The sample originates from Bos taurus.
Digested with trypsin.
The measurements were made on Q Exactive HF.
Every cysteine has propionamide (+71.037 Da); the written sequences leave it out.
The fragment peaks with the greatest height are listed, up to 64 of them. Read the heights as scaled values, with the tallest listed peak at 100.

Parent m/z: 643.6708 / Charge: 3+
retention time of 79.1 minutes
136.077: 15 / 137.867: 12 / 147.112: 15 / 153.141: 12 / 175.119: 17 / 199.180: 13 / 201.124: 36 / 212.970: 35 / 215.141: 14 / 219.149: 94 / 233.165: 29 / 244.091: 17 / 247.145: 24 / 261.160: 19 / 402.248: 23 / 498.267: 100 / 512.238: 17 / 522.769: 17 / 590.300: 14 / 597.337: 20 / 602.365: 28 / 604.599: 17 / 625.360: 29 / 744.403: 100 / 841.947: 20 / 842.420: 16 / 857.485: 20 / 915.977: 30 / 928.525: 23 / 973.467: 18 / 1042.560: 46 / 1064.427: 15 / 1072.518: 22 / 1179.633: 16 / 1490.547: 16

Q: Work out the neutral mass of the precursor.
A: 1927.991 Da, calculated as (m/z − 1.00728) × 3.

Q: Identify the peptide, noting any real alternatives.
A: VFENFLHNAIFVPRPE (99%)

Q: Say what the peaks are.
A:
219.15 → a2
233.17 → internal FL-CO
244.09 → internal EN
247.15 → b2
261.16 → internal FL
498.27 → y4
597.34 → y5
744.40 → y6
841.95 → y14^2
857.49 → y7
928.53 → y8
1042.56 → y9
1072.52 → b9
1179.63 → y10

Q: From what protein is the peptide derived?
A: Tyrosine-protein kinase receptor (IGF1R, A0A3Q1NB49), residues 735 to 750.

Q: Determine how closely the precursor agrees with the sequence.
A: We calculate m/z 643.6721, so the error is -2.0 ppm.

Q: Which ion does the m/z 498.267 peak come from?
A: The peak at m/z 498.267 comes from y4, that is, the last 4 residues (PRPE), charge 1+.